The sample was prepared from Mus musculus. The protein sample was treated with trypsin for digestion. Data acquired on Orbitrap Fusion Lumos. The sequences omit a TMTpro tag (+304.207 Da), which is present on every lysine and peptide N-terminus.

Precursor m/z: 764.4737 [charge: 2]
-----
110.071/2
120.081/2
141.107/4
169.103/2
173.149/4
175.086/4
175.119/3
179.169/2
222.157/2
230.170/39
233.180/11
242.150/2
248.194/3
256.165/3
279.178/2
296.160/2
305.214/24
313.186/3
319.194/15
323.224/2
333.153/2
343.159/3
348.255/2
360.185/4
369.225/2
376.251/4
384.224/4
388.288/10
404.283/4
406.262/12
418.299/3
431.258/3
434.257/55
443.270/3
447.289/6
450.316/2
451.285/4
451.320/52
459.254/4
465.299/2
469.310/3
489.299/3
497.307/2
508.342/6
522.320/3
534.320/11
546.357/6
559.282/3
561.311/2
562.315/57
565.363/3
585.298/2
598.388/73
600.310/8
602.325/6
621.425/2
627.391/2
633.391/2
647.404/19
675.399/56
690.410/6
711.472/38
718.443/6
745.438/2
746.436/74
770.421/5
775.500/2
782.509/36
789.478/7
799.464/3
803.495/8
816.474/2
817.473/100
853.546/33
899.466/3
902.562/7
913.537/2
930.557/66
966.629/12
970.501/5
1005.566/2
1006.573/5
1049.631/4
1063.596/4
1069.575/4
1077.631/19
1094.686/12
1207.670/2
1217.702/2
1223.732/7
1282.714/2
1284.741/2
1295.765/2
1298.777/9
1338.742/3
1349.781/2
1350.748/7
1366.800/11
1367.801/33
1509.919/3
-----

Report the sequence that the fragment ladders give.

The neutral mass is 1526.933 Da for the 2+ precursor at m/z 764.4737.

Take water plus a proton (19.018) as the start and read the y series from the C-terminus:
y1 451.320: +432.302 = K(+304.21)
y2 598.388: +147.068 = F
y3 711.472: +113.084 = L/I
y4 782.509: +71.037 = A
y5 853.546: +71.037 = A
y6 966.629: +113.083 = L/I
y7 1094.686: +128.057 = Q
Interval from the last y ion to the full peptide (MH+): 433.25 = E with the terminal +304.21

Beginning at a proton (1.007), read the b ions from the N-terminus:
b1 434.257: +433.250 = E with the terminal +304.21
b2 562.315: +128.058 = Q
b3 675.399: +113.084 = L/I
b4 746.436: +71.037 = A
b5 817.473: +71.037 = A
b6 930.557: +113.084 = L/I
b7 1077.631: +147.074 = F
What is left from the last b ion to MH+ less water: 432.30 = K(+304.21)

Assigned peptide EQLAAIFK, theoretical mass 1526.932 Da. These steps cannot tell L from I.

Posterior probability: 0.99
What each peak is: {"817.473": "b5", "746.436": "b4", "598.388": "y2", "930.557": "b6", "562.315": "b2", "675.399": "b3", "434.257": "b1", "451.320": "y1", "711.472": "y3", "782.509": "y4", "853.546": "y5", "305.214": "intact tag", "647.404": "a3", "1077.631": "b7", "966.629": "y6", "1094.686": "y7", "406.262": "a1", "534.320": "a2", "902.562": "a6", "789.478": "a5", "718.443": "a4", "384.224": "int(QLAA)", "1049.631": "a7", "799.464": "b5-18", "256.165": "int(LAA)", "313.186": "int(QLA)", "120.081": "imm. F", "913.537": "b6-17", "242.150": "int(QL)"}